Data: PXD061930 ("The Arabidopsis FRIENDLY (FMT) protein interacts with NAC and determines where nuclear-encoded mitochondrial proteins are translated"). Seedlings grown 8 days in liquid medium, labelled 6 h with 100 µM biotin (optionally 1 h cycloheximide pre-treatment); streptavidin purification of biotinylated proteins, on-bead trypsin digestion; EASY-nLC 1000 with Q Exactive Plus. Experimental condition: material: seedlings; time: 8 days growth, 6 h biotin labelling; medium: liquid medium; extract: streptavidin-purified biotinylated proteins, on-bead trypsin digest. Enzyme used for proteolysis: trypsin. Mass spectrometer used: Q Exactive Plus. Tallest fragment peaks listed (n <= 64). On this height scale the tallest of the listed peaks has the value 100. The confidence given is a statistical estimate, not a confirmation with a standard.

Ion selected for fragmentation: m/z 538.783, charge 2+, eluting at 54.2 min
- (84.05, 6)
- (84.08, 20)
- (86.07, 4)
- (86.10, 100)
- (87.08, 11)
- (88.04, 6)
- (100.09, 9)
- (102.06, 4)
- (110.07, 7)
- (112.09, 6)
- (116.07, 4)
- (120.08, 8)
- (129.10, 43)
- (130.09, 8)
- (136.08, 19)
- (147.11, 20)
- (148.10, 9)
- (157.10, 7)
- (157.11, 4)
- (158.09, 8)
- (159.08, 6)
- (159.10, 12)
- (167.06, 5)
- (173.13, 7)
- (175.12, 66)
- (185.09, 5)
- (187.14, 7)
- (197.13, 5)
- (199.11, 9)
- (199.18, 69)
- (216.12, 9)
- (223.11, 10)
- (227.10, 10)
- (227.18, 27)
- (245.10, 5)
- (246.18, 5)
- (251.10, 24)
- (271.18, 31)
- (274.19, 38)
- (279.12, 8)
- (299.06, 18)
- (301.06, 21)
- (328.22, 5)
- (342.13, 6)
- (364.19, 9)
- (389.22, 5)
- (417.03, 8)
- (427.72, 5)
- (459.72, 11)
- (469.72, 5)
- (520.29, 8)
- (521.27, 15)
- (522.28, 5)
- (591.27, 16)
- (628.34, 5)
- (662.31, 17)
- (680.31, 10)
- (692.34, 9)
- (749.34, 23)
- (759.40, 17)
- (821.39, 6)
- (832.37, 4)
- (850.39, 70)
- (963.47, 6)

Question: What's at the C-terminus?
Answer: Arginine, written R.

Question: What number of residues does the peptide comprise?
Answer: 10 residues in total.

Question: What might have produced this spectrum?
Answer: LLTSASDDVR (confident)

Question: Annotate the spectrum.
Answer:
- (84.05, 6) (?)
- (84.08, 20) (?)
- (86.07, 4) (?)
- (86.10, 100) (immonium L/I)
- (87.08, 11) (?)
- (88.04, 6) (immonium D)
- (100.09, 9) (?)
- (102.06, 4) (?)
- (110.07, 7) (?)
- (112.09, 6) (immonium R-NH3)
- (116.07, 4) (?)
- (120.08, 8) (?)
- (129.10, 43) (?)
- (130.09, 8) (?)
- (136.08, 19) (?)
- (147.11, 20) (?)
- (148.10, 9) (?)
- (157.10, 7) (?)
- (157.11, 4) (y1-H2O)
- (158.09, 8) (y1-NH3)
- (159.08, 6) (internal SA)
- (159.10, 12) (?)
- (167.06, 5) (?)
- (173.13, 7) (?)
- (175.12, 66) (y1)
- (185.09, 5) (?)
- (187.14, 7) (?)
- (197.13, 5) (?)
- (199.11, 9) (?)
- (199.18, 69) (a2)
- (216.12, 9) (?)
- (223.11, 10) (?)
- (227.10, 10) (?)
- (227.18, 27) (b2)
- (245.10, 5) (?)
- (246.18, 5) (?)
- (251.10, 24) (?)
- (271.18, 31) (?)
- (274.19, 38) (y2)
- (279.12, 8) (?)
- (299.06, 18) (?)
- (301.06, 21) (?)
- (328.22, 5) (b3)
- (342.13, 6) (?)
- (364.19, 9) (?)
- (389.22, 5) (y3)
- (417.03, 8) (?)
- (427.72, 5) (?)
- (459.72, 11) (?)
- (469.72, 5) (?)
- (520.29, 8) (?)
- (521.27, 15) (?)
- (522.28, 5) (?)
- (591.27, 16) (y5)
- (628.34, 5) (?)
- (662.31, 17) (y6)
- (680.31, 10) (?)
- (692.34, 9) (?)
- (749.34, 23) (y7)
- (759.40, 17) (?)
- (821.39, 6) (?)
- (832.37, 4) (y8-H2O)
- (850.39, 70) (y8)
- (963.47, 6) (y9)

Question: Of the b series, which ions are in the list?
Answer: b2 and b3.